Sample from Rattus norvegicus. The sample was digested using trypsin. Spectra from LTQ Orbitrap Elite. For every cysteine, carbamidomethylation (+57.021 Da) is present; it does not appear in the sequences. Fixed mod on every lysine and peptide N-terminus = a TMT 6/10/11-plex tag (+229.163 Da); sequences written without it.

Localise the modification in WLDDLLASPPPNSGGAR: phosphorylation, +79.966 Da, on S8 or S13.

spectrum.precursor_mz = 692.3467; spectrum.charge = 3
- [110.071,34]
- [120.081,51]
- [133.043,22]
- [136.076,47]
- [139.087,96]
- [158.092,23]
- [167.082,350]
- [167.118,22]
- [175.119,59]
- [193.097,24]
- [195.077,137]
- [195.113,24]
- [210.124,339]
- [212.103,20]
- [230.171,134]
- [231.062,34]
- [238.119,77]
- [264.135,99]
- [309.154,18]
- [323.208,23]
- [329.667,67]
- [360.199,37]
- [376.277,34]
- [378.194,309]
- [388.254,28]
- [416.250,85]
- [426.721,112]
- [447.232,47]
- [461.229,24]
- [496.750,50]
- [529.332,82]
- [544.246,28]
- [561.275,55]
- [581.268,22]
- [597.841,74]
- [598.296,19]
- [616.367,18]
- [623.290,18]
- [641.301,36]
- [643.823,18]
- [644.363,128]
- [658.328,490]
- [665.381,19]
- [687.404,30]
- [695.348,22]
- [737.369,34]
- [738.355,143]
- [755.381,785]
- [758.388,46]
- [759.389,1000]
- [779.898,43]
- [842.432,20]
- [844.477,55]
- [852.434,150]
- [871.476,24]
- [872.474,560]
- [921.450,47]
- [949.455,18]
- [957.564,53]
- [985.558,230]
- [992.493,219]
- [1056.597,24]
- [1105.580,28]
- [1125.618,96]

ion(s): y8++ at 378.194, y7 at 658.328 and y8 at 755.381 | fits: S8 | does not fit: S13. The modification resides on S8; written in full, WLDDLLAS[Phospho]PPPNSGGAR.

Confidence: confident, 99%
Identified fragments:
175.12	y1
360.20	y4
447.23	y5
561.28	y6
658.33	y7
329.67	y7++
755.38	y8
378.19	y8++
852.43	y9
426.72	y9++
416.25	b1
529.33	b2
644.36	b3
759.39	b4
872.47	b5
985.56	b6
1056.60	b7
158.09	y1-NH3
544.25	y6-NH3
641.30	y7-NH3
737.37	y8-H2O
738.36	y8-NH3
921.45	y10-H3PO4
461.23	y10-H3PO4++
992.49	y11-H3PO4
496.75	y11-H3PO4++
1105.58	y12-H3PO4
1125.62	b8-H3PO4
388.25	a1
616.37	a3
844.48	a5
957.56	a6
167.12	PP-CO internal
195.11	PP internal
212.10	PN internal
231.06	DD internal
309.15	PPN internal
230.17	cleaved tag